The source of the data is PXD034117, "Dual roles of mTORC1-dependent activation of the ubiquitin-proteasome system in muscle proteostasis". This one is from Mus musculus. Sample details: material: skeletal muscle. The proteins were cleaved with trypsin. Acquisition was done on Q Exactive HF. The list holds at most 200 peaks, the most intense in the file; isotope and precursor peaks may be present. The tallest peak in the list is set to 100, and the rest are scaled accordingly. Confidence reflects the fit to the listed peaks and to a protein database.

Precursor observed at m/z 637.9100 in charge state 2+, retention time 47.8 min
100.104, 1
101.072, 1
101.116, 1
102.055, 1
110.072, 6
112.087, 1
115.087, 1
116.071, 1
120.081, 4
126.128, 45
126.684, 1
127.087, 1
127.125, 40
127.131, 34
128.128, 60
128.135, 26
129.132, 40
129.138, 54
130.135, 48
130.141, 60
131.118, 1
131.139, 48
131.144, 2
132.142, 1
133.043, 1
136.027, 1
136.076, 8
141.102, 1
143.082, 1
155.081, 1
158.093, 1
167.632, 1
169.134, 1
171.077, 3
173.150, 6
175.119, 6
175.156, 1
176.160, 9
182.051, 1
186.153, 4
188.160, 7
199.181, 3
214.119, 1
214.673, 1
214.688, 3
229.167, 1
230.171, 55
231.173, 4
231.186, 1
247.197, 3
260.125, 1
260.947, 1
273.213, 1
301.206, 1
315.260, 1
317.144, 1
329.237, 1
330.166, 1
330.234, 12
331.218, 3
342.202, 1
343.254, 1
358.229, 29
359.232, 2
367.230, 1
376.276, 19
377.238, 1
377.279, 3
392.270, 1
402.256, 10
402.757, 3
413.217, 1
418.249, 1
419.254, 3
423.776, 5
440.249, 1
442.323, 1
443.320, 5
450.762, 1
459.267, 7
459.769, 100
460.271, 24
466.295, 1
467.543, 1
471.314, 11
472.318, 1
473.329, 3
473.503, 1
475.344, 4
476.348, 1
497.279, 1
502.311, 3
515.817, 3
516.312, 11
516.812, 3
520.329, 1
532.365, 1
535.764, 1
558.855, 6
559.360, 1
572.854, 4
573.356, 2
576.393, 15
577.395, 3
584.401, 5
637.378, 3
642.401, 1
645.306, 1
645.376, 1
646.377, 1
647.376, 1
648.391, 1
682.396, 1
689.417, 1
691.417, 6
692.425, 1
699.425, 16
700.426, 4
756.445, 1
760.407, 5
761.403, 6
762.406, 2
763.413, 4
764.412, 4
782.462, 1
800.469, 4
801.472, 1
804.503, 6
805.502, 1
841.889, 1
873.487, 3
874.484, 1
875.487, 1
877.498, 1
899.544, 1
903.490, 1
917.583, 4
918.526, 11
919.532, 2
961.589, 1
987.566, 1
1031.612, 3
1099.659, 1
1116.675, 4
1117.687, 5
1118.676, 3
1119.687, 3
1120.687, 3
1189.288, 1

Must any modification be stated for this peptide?
Yes: a TMT 6/10/11-plex tag on the N-terminus and a TMT 6/10/11-plex tag on K7.

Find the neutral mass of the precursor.
The m/z less the proton mass (1.00728), all multiplied by 2, is 1273.805 Da.

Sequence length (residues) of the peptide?
7 residues in total.

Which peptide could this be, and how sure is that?
  [+229.1629]-QILDTVK[+229.1629] | 99%

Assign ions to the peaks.
m/z 101.072: imm(Q)
m/z 126.128: reporter
m/z 127.125: reporter
m/z 127.131: reporter
m/z 128.128: reporter
m/z 128.135: reporter
m/z 129.132: reporter
m/z 129.138: reporter
m/z 130.135: reporter
m/z 130.141: reporter
m/z 131.139: reporter
m/z 131.144: reporter
m/z 132.142: reporter iso1
m/z 230.171: whole tag
m/z 231.173: whole tag iso1
m/z 330.166: int LDT
m/z 330.234: a1
m/z 342.202: int ILD
m/z 358.229: b1
m/z 359.232: b1 iso1
m/z 376.276: y1
m/z 377.279: y1 iso1
m/z 443.320: a2
m/z 471.314: b2
m/z 472.318: b2 iso1
m/z 475.344: y2
m/z 476.348: y2 iso1
m/z 576.393: y3
m/z 577.395: y3 iso1
m/z 584.401: b3
m/z 682.396: b4-NH3
m/z 691.417: y4
m/z 692.425: y4 iso1
m/z 699.425: b4
m/z 700.426: b4 iso1
m/z 782.462: b5-H2O
m/z 800.469: b5
m/z 801.472: b5 iso1
m/z 804.503: y5
m/z 805.502: y5 iso1
m/z 899.544: b6
m/z 917.583: y6

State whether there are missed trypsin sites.
No site was missed.

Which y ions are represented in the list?
y1, y2, y3, y4, y5 and y6.

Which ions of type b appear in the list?
b1, b2, b3, b4, b5 and b6.